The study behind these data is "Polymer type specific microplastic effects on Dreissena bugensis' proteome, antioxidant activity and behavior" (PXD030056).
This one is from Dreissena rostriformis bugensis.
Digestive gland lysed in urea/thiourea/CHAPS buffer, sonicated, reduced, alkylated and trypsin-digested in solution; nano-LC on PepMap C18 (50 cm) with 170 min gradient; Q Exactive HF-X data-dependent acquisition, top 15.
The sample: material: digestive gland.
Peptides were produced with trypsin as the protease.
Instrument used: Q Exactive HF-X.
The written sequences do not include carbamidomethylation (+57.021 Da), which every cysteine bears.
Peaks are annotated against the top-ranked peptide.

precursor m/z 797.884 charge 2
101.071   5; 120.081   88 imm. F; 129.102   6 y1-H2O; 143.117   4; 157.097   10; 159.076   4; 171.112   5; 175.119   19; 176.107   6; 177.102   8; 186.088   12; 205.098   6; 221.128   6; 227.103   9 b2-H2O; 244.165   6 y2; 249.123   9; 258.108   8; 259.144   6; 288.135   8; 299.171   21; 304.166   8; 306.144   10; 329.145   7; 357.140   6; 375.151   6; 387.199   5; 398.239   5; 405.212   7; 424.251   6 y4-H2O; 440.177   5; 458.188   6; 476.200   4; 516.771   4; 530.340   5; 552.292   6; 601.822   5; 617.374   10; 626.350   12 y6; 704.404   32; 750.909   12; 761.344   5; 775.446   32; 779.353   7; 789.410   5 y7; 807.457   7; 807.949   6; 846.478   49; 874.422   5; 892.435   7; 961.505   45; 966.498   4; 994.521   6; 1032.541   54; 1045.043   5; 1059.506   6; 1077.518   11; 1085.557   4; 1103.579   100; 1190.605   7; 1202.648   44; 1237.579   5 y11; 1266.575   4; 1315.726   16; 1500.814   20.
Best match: [+42.0106]-TTIDGEFYPSPTPK, probability 90%
Modifications: acetylation on the N-terminus
Formula: C73H107N15O25
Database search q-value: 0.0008
Source protein: Uncharacterized protein (DPMN_133483, A0A9D4G087)
Neutral mass: 1593.753 Da
Order not fixed by the main ion series: T1-I3, D4-F7, P9-T12, P13-K14